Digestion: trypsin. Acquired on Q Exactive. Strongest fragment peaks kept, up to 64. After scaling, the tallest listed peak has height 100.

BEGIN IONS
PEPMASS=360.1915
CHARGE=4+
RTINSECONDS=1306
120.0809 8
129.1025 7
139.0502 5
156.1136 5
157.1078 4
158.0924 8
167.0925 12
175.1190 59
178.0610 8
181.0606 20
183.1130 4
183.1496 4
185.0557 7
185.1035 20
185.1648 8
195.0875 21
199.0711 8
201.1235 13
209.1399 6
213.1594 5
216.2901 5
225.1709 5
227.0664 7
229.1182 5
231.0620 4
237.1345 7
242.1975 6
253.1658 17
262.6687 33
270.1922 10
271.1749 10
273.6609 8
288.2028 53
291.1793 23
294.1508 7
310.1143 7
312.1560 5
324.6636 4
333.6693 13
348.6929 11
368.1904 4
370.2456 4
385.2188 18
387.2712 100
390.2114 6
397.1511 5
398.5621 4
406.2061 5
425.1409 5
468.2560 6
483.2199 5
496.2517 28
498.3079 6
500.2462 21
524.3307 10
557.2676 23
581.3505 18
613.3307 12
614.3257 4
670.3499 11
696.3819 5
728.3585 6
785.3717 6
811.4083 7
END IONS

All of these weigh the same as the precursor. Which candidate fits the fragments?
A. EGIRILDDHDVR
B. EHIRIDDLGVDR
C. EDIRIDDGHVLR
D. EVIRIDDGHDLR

C

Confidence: secure, 99%
Identified fragments:
y1: 175.1190
y2: 288.2028
y3: 387.2712
y4: 524.3307
y4²⁺: 262.6687
y5: 581.3505
y5²⁺: 291.1793
y6: 696.3819
y6²⁺: 348.6929
y7: 811.4083
y7²⁺: 406.2061
y10³⁺: 398.5621
y1-H2O: 157.1078
y1-NH3: 158.0924
y2-H2O: 270.1922
y2-NH3: 271.1749
y3-NH3: 370.2456
b2-H2O: 227.0664
b4-H2O: 496.2517
internal-GH-CO: 167.0925
internal-VL-CO: 185.1648
internal-GH: 195.0875
internal-DI-CO: 201.1235
internal-HV-CO: 209.1399
internal-VL: 213.1594
internal-DI: 229.1182
internal-DD: 231.0620
internal-HV: 237.1345
internal-DGH: 310.1143
internal-DIR: 385.2188
internal-DDGH: 425.1409
internal-RIDD: 500.2462